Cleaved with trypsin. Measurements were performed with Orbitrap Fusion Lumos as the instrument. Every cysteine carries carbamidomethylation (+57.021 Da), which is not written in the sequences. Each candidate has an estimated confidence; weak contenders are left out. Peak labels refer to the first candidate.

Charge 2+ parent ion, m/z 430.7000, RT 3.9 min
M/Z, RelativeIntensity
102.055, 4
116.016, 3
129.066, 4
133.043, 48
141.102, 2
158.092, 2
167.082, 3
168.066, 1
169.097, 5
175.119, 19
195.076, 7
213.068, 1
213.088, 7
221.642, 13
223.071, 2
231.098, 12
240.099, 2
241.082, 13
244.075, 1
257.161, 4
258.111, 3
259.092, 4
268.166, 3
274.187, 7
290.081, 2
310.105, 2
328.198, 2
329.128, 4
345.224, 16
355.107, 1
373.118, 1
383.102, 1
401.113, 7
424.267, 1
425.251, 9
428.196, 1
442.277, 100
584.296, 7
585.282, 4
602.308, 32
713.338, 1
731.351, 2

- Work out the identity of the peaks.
  y1 at 175.119, y2 at 274.187, y3 at 345.224, y4 at 442.277, y4^2 at 221.642, y5 at 602.308, y6 at 731.351, b2 at 259.092, y1-NH3 at 158.092, y2-NH3 at 257.161, y3-NH3 at 328.198, y4-H2O at 424.267, y4-NH3 at 425.251, y5-NH3 at 585.282, y6-H2O at 713.338, b2-H2O at 241.082, b3-H2O at 401.113, a1 at 102.055, a2 at 231.098, int(PA-CO) at 141.102, int(PA) at 169.097, int(PAV) at 268.166, int(EC) at 290.081, int(CPA) at 329.128, int(CPAV) at 428.196, imm. C(cam) at 133.043

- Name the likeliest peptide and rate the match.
  EECPAVR
Assignment confidence: high, 99%

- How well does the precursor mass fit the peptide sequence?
  Compared with the calculated m/z (430.7002), the error amounts to -0.4 ppm.